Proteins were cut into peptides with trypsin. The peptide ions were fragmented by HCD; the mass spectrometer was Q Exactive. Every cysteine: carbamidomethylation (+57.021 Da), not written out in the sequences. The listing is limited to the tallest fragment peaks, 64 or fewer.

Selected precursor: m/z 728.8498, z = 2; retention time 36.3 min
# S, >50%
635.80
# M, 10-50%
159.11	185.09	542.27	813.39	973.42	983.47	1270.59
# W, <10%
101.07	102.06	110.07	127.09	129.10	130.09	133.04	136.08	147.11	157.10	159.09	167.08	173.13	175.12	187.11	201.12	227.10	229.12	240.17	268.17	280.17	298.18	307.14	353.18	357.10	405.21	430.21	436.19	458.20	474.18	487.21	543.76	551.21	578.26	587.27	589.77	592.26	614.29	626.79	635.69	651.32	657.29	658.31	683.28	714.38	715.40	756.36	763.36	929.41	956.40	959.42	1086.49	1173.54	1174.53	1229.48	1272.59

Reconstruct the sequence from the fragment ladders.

The precursor has m/z 728.8498 and charge 2+, which gives a neutral mass of 1455.685 Da.

y series, C-terminal end first, starting from the mass of water plus a proton (19.018):
y1 175.12: +156.10 = R
y3 405.21: +230.09 = a gap (could be E + T, or M + V, in either order)
y4 542.27: +137.06 = H
y5 657.29: +115.02 = D
y6 756.36: +99.07 = V
y7 813.39: +57.03 = G
y8 973.42: +160.03 = C(+57.02)
y9 1086.49: +113.07 = L/I
y10 1173.54: +87.05 = S
y11 1270.59: +97.05 = P
From: last y ion; to: whole peptide (MH+); difference: 186.10 = a gap (could be S + V, in either order)

Together the steps give {186.10}PSLCGVDH{230.09}R, with each open stretch written as its mass. Mass does not tell L from I, so L stands for either.

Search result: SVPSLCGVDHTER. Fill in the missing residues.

186.10 Da is SV, whose residues add up to 186.100.
230.09 Da is TE, whose residues add up to 230.090.
Peptide mass: 1455.678 Da (calculated).

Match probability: 0.99
Peak identities:
y1 175.12
y3 405.21
y4 542.27
y5 657.29
y6 756.36
y7 813.39
y8 973.42
y8++ 487.21
y9 1086.49
y9++ 543.76
y10 1173.54
y10++ 587.27
y11 1270.59
y11++ 635.80
b2 187.11
y8-NH3 956.40
y10-H2O++ 578.26
y11-H2O++ 626.79
b4-H2O 353.18
a2 159.11
internal GV-CO 129.10
internal GV 157.10
internal PS-H2O 167.08
internal SL-CO 173.13
internal PS 185.09
internal SL 201.12
internal PSL-H2O 280.17
internal PSL 298.18
internal LCGV 430.21
internal PSLC 458.20
E immonium 102.06
H immonium 110.07
C(cam) immonium 133.04